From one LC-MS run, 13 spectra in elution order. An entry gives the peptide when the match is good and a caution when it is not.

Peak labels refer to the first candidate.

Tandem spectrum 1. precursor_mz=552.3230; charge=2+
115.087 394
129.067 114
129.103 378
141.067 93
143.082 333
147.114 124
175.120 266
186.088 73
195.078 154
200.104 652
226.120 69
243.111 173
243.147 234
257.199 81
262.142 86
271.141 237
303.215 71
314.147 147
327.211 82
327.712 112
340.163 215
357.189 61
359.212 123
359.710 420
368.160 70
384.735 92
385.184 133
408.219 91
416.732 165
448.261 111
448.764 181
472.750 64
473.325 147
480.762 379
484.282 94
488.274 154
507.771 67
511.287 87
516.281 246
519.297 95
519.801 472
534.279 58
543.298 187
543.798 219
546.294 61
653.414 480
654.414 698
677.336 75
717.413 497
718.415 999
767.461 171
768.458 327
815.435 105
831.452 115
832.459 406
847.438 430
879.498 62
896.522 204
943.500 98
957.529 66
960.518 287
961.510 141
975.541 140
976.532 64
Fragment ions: 147.114 y1 +K; 262.142 y2 +D; 546.294 y5 +ANV; 677.336 y6 +M; 847.438 y8 +GL; 975.541 y9 +K; 488.274 y9++; 257.199 b2 +KK; 957.529 b9; 129.103 y1-H2O
Best candidate: KKGLMANVDK
Certainty: fairly high, 90%
Cleavages seen: 6 of 9; Taxon: Acididesulfobacillus acetoxydans; Measured neutral mass: 1102.631 Da

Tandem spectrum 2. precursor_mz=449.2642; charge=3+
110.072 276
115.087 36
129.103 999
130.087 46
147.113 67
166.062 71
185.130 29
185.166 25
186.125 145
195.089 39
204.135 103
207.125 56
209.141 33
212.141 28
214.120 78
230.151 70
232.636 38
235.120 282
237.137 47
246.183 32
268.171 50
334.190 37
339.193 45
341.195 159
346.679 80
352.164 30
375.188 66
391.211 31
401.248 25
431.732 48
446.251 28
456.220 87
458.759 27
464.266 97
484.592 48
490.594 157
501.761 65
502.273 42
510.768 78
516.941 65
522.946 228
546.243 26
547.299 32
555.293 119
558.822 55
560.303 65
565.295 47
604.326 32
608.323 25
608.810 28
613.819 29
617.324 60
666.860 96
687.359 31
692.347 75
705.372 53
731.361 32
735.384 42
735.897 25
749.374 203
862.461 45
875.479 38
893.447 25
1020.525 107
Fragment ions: 147.113 y1 +K; 246.183 y2 +V; 401.248 y8++; 458.759 y9++ +D; 502.273 y10++ +S; 558.822 y11++ +L; 230.151 b2 +TK; 129.103 y1-H2O; 130.087 y1-NH3; 212.141 b2-H2O; 207.125 b4-NH3++
Best candidate: TKLSDAGAKVEVK
Certainty: fairly high, 90%
Cleavages seen: 6 of 12; Taxon: Acididesulfobacillus acetoxydans; Measured neutral mass: 1344.771 Da
Probably mixed in: TKPHVNVGTIGHVDHGK/4 at m/z 449.75, with 204.135 y2; 341.195 y3; 456.220 y4; 464.266 b4; 555.293 y5; 692.347 y6; 749.374 y7; 862.461 y8; 1020.525 y10

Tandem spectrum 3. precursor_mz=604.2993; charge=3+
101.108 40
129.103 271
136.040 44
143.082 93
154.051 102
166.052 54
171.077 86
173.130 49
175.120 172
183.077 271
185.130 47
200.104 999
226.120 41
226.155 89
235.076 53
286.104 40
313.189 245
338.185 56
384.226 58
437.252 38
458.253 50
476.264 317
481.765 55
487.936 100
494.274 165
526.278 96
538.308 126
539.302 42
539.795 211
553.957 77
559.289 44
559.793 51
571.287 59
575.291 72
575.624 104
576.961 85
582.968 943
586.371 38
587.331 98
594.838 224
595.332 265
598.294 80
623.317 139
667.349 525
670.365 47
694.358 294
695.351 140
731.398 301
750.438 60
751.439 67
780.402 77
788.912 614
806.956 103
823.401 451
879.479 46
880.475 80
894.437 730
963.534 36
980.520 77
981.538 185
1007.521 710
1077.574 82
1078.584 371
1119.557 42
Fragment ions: 175.120 y1 +R; 481.765 y7++; 538.308 y8++ +L; 667.349 y10++ +EE; 731.398 y11++ +K; 487.936 y11+++; 788.912 y12++ +D; 526.278 y12+++; 575.291 y13+++ +M[Oxidation]; 235.076 b2 +SM[Oxidation]; 670.365 y5-NH3; 780.402 y12-NH3++; 171.077 b2-CH4SO; 286.104 b3-CH4SO; 582.968 precursor-CH4SO+++; 598.294 precursor-H2O+++; 101.108 K immonium; 575.624 y13+++ 13C
Best candidate: SM[Oxidation]DKEELFQERLNR
Certainty: fairly high, 90%
Cleavages seen: 7 of 13; Taxon: Acididesulfobacillus acetoxydans; Measured neutral mass: 1809.876 Da
Probably mixed in: AQLAEAEGVYR/2 at m/z 603.81, with 200.104 b2; 313.189 b3; 338.185 y2; 384.226 b4; 437.252 y3; 494.274 y4; 623.317 y5; 694.358 y6; 823.401 y7; 894.437 y8; 1007.521 y9

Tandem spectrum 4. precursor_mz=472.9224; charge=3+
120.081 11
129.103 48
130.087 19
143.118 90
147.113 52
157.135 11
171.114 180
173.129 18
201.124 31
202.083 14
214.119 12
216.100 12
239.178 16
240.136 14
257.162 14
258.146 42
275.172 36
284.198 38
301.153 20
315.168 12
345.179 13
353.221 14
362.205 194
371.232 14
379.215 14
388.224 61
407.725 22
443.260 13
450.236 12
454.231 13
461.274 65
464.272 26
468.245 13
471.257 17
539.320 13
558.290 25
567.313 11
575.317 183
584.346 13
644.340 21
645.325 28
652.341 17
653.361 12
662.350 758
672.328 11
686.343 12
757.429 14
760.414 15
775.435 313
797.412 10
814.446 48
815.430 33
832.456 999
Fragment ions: 760.414 y6; 652.341 y11++; 257.162 y2-NH3; 443.260 y4-NH3; 157.135 a2
Best candidate: IAELTEHYSVVR
Certainty: low, 60%
Measured neutral mass: 1415.745 Da

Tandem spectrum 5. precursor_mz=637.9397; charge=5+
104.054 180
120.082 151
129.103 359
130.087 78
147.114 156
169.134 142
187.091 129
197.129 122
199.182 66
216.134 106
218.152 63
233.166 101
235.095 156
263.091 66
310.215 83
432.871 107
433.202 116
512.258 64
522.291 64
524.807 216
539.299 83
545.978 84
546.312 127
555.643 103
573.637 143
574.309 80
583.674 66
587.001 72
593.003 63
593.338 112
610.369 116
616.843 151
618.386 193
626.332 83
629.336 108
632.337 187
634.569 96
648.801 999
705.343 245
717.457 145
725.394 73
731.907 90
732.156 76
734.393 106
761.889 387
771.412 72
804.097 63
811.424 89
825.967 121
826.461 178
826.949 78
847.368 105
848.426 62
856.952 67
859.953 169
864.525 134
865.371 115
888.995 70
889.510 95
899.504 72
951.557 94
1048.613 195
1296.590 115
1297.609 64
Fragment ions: 147.114 y1 +K; 218.152 y2 +A; 512.258 y4 +YM; 1296.590 y11; 648.801 y11++; 432.871 y11+++; 705.343 y12++ +L; 761.889 y13++ +L; 811.424 y14++ +V; 859.953 y15++ +P; 573.637 y15+++; 771.412 y21+++; 263.091 b2 +MM; 734.393 b14++; 522.291 b15+++ +P; 888.995 b17++ +VL; 593.003 b17+++; 129.103 y1-H2O; 130.087 y1-NH3; 725.394 b14-H2O++; 235.095 a2; 169.134 internal PV-CO; 197.129 internal PV; 216.134 internal SK; 310.215 internal PVL; 104.054 M immonium; 433.202 y11+++ 13C; 593.338 b17+++ 13C
Best candidate: MMSKLVSPHGGKLTPVLLPESERADYMAK
Certainty: fairly high, 90%
Cleavages seen: 10 of 28; Taxon: Acididesulfobacillus acetoxydans; Measured neutral mass: 3184.662 Da

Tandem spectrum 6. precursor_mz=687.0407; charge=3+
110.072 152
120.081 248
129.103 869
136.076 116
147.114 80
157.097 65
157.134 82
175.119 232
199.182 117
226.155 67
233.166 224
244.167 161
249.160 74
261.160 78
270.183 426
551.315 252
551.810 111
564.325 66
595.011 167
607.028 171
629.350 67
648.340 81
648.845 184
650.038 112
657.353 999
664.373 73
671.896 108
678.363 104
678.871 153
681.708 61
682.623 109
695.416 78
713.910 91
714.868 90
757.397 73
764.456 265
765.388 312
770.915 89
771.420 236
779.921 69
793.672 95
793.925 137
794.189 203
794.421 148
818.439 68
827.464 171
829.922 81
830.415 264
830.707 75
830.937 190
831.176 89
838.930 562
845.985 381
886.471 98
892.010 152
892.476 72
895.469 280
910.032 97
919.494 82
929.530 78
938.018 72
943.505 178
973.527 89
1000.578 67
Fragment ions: 175.119 y1 +R; 551.315 y9++; 657.353 y11++ +PD; 714.868 y12++ +D; 765.388 y13++ +T; 838.930 y14++ +F; 895.469 y15++ +I; 157.097 b2 +GV; 270.183 b3 +I; 648.340 y11-H2O++; 648.845 y11-NH3++; 829.922 y14-H2O++; 830.415 y14-NH3++; 886.471 y15-H2O++; 943.505 y16-NH3++; 129.103 a2; 233.166 internal IF-CO; 261.160 internal IF; 120.081 F immonium
Best candidate: GVIIFTDPDSVGERIRER
Certainty: fairly high, 90%
Cleavages seen: 8 of 17; Taxon: Acididesulfobacillus acetoxydans; Measured neutral mass: 2058.100 Da

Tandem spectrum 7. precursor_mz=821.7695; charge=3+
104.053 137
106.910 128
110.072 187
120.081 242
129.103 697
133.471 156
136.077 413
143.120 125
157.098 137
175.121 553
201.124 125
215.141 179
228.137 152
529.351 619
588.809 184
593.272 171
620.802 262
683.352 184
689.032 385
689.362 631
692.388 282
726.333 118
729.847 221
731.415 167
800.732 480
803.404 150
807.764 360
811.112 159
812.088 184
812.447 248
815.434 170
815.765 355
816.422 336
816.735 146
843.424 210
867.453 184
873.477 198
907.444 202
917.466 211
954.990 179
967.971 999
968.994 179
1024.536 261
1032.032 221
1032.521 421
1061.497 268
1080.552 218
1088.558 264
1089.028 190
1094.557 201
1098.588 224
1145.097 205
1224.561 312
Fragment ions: 175.121 y1 +R; 529.351 y4 +QII; 731.415 y6 +SD; 917.466 y8 +GE; 1080.552 y9 +Y; 954.990 y17++; 692.388 b13++; 967.971 b18++; 1032.032 b19++ +Q; 1088.558 b20++ +I; 1145.097 b21++ +I; 843.424 y7-NH3; 1024.536 y18-NH3++; 143.120 a2; 815.765 precursor-H2O+++; 104.053 M immonium; 136.077 Y immonium
Best candidate: AVLDRMNLLSGGRYGESDQIIR
Certainty: fairly high, 90%
Cleavages seen: 8 of 21; Taxon: Acididesulfobacillus acetoxydans; Measured neutral mass: 2462.287 Da

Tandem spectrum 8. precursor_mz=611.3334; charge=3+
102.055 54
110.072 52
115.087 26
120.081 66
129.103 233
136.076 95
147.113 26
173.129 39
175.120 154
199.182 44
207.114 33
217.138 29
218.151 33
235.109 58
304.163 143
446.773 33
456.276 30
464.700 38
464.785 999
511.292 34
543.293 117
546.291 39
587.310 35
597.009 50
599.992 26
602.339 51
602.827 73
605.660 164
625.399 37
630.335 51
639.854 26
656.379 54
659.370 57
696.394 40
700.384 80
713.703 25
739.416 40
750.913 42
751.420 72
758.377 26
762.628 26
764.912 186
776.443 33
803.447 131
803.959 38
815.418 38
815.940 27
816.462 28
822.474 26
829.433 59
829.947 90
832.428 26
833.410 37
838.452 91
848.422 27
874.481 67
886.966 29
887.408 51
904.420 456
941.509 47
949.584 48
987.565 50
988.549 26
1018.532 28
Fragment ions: 175.120 y1 +R; 304.163 y2 +E; 546.291 y4 +IE; 659.370 y5 +L; 464.785 y7++ +LR; 904.420 b8; 587.310 b10++ +LR; 764.912 b13++ +LIE; 829.433 b14++ +E; 605.660 precursor-NH3+++; 102.055 E immonium; 120.081 F immonium
Best candidate: RFEGIGEDLRLIEER
Certainty: high, 99%
Cleavages seen: 5 of 14; Taxon: Acididesulfobacillus acetoxydans; Measured neutral mass: 1830.978 Da
Probably mixed in: YALAFIPAEAR/2 at m/z 611.34, with 235.109 b2; 543.293 y5; 656.379 y6; 776.443 b7; 803.447 y7; 874.481 y8; 987.565 y9

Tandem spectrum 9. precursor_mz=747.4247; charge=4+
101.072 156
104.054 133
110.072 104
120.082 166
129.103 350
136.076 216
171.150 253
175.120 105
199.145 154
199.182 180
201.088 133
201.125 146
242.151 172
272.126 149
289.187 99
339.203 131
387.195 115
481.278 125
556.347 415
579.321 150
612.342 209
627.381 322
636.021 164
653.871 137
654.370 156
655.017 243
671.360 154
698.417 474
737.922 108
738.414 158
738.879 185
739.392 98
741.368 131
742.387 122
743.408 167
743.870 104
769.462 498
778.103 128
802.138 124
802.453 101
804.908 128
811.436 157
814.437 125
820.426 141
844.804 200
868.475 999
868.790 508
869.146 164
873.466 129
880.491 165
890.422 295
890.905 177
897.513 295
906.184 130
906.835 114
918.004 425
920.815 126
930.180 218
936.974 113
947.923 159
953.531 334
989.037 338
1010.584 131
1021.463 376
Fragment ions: 289.187 y3 +AAK; 556.347 y6 +PAV; 627.381 y7 +A; 698.417 y8 +A; 769.462 y9 +A; 897.513 y10 +Q; 1010.584 y11 +L; 930.180 y28+++; 199.145 b2 +VV; 653.871 b12++; 811.436 b15++ +LSD; 868.475 b16++ +N; 579.321 b16+++; 918.004 b17++ +V; 612.342 b17+++; 953.531 b18++ +A; 636.021 b18+++; 989.037 b19++ +A; 129.103 y1-H2O; 201.125 y2-NH3; 880.491 y10-NH3; 802.453 b15-H2O++; 171.150 a2; 242.151 internal LQ; 339.203 internal APAV; 101.072 Q immonium; 110.072 H immonium; 654.370 b12++ 13C
Best candidate: VVADHTEKSLLLLSDNVAALQAAAPAVAAK
Certainty: fairly high, 90%
Cleavages seen: 13 of 29; Taxon: Acididesulfobacillus acetoxydans; Measured neutral mass: 2985.670 Da

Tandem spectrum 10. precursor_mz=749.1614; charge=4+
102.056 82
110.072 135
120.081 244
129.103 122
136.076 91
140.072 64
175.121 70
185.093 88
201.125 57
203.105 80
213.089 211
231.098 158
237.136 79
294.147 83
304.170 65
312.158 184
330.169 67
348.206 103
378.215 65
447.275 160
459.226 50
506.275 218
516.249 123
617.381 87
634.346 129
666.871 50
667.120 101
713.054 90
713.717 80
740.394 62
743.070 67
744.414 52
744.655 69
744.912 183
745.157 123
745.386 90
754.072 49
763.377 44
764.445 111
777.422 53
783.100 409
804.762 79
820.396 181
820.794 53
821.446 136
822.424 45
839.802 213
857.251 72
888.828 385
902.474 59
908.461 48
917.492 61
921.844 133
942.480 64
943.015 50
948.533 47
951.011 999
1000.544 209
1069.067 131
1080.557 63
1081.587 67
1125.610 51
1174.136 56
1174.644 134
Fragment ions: 175.121 y1 +R; 506.275 y4 +PYA; 763.377 y6 +EQ; 820.396 y7 +G; 1080.557 y9 +FL; 902.474 y16++; 951.011 y17++ +P; 634.346 y17+++; 1000.544 y18++ +V; 1069.067 y19++ +H; 713.054 y19+++; 1125.610 y20++ +L; 1174.136 y21++ +P; 783.100 y21+++; 820.794 y22+++ +L; 839.802 y23+++ +G; 888.828 y24+++ +F; 666.871 y24++++; 921.844 y25+++ +V; 231.098 b2 +ET; 330.169 b3 +V; 744.414 b21+++; 942.480 y17-NH3++; 213.089 b2-H2O; 312.158 b3-H2O; 459.226 b4-H2O; 516.249 b5-H2O; 948.533 b18-H2O++; 102.056 a1; 203.105 a2; 744.655 precursor-H2O++++; 744.912 precursor-NH3++++; 201.125 internal TV; 237.136 internal HV; 304.170 internal VFG; 348.206 internal PLH; 447.275 internal PLHV; 110.072 H immonium; 120.081 F immonium; 136.076 Y immonium; 667.120 y24++++ 13C; 745.157 precursor-NH3++++ 13C; 1174.644 y21++ 13C
Best candidate: ETVFGLPLHVPPLRGGKDFLGEQPYAR
Certainty: high, 99%
Cleavages seen: 15 of 26; Taxon: Acididesulfobacillus acetoxydans; Measured neutral mass: 2992.616 Da

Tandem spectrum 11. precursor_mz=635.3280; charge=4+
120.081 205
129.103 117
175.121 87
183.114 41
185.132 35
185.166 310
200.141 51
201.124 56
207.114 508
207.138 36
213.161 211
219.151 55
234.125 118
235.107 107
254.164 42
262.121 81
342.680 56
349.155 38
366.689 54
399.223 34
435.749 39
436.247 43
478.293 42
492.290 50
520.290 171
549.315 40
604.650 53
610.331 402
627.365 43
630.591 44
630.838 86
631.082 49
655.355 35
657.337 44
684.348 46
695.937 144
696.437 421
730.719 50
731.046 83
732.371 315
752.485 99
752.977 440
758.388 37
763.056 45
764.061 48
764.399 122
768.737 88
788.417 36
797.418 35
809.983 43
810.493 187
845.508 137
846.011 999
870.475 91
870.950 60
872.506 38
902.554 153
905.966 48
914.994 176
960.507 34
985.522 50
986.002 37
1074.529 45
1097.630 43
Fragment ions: 175.121 y1 +R; 520.290 y4 +FPT; 732.371 y6 +PD; 366.689 y6++; 1074.529 y9 +DIN; 788.417 y13++; 914.994 y15++ +PR; 610.331 y15+++; 730.719 y18+++ +FVD; 768.737 y19+++ +N; 235.107 b2 +SF; 349.155 b3 +N; 207.114 a2; 627.365 internal PRPYI; 120.081 F immonium
Best candidate: SFNFVDPRPYIKDINPDFPTR
Certainty: fairly high, 90%
Cleavages seen: 8 of 20; Taxon: Acididesulfobacillus acetoxydans; Measured neutral mass: 2537.283 Da

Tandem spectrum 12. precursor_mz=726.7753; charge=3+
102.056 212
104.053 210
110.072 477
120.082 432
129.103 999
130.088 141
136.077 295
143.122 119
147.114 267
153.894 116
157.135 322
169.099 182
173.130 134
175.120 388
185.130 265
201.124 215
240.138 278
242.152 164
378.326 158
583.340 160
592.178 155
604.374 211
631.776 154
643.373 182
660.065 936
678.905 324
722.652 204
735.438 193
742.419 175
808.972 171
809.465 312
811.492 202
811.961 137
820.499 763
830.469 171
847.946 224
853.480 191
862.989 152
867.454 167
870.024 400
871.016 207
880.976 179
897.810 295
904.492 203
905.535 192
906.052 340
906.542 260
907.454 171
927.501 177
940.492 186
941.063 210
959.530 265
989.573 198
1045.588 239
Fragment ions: 175.120 y1 +R; 643.373 y11++; 678.905 y12++ +A; 735.438 y13++ +L; 820.499 y15++ +GL; 870.024 y16++ +V; 905.535 y17++ +A; 941.063 y18++ +A; 989.573 y19++ +P; 660.065 y19+++; 201.124 b2 +LS; 811.492 y15-H2O++; 173.130 a2; 242.152 internal AAV; 120.082 F immonium
Best candidate: LSPAAVGLLAAFGLDRVPVRR
Certainty: fairly high, 90%
Cleavages seen: 9 of 20; Taxon: Acididesulfobacillus acetoxydans; Measured neutral mass: 2177.304 Da

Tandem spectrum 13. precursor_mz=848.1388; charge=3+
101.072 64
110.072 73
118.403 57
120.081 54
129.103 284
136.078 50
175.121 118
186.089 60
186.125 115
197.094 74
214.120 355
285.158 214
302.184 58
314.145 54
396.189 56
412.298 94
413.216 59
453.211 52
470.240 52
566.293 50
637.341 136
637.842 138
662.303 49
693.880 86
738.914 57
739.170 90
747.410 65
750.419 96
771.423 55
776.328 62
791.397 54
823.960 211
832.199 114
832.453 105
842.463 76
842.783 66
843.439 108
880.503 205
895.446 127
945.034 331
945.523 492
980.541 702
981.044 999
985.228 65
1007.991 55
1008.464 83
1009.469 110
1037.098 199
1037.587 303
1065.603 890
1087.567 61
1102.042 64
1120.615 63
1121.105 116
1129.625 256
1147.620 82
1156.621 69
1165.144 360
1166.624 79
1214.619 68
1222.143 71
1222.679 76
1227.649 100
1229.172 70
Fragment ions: 175.121 y1 +R; 637.341 y5; 791.397 y7 +PG; 693.880 y13++; 750.419 y14++ +L; 823.960 y15++ +F; 880.503 y16++ +I; 945.034 y17++ +E; 980.541 y18++ +A; 1037.098 y19++ +L; 1065.603 y20++ +G; 1129.625 y21++ +Q; 1165.144 y22++ +A; 1222.143 y23++ +N; 214.120 b2 +VN; 285.158 b3 +A; 413.216 b4 +Q; 470.240 b5 +G; 1156.621 b11; 1120.615 y21-H2O++; 1121.105 y21-NH3++; 197.094 b2-NH3; 396.189 b4-NH3; 453.211 b5-NH3; 566.293 b6-NH3; 186.125 a2; 842.463 precursor-NH3+++; 186.089 internal NA; 314.145 internal NAQ; 101.072 Q immonium; 120.081 F immonium; 136.078 Y immonium; 981.044 y18++ 13C
Best candidate: VNAQGLAEIFLIGPARTPGEGIYR
Certainty: high, 99%
Cleavages seen: 14 of 23; Taxon: Acididesulfobacillus acetoxydans; Measured neutral mass: 2541.395 Da

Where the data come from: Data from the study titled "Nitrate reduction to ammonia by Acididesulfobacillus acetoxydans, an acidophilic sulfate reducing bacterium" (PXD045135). The sample analysed here came from Acididesulfobacillus acetoxydans. Protease: trypsin. Instrument: Orbitrap Exploris 480; fragmentation: HCD.